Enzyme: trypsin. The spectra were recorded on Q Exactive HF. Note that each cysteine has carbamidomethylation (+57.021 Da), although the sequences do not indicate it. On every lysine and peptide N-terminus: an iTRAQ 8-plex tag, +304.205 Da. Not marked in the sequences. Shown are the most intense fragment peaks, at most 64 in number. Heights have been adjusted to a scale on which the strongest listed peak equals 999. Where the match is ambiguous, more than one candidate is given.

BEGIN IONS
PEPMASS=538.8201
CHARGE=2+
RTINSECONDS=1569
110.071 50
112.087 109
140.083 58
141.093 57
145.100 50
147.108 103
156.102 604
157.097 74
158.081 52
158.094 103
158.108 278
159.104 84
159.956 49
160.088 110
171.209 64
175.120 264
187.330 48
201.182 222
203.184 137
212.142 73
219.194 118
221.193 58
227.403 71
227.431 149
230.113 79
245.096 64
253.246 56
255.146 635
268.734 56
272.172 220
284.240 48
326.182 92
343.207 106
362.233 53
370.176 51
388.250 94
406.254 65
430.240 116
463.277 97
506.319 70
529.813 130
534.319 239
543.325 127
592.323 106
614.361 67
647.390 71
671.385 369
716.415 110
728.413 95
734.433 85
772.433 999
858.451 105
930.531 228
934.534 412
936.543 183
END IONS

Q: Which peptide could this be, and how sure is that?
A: TGALSAPR (confidence 99%)

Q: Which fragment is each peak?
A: 175.120 [y1] | 272.172 [y2] | 343.207 [y3] | 430.240 [y4] | 543.325 [y5] | 614.361 [y6] | 671.385 [y7] | 406.254 [b1] | 463.277 [b2] | 534.319 [b3] | 734.433 [b5] | 158.094 [y1-NH3] | 255.146 [y2-NH3] | 326.182 [y3-NH3] | 716.415 [b5-H2O] | 506.319 [a3] | 529.813 [parent-H2O++] | 112.087 [Imm-R-NH3]

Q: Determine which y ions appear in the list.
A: y1, y2, y3, y4, y5, y6 and y7.

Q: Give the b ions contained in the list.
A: b1, b2, b3 and b5.

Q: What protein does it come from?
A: Protocadherin-16 (DCHS1, A0A452EET0), residues 1490 to 1497.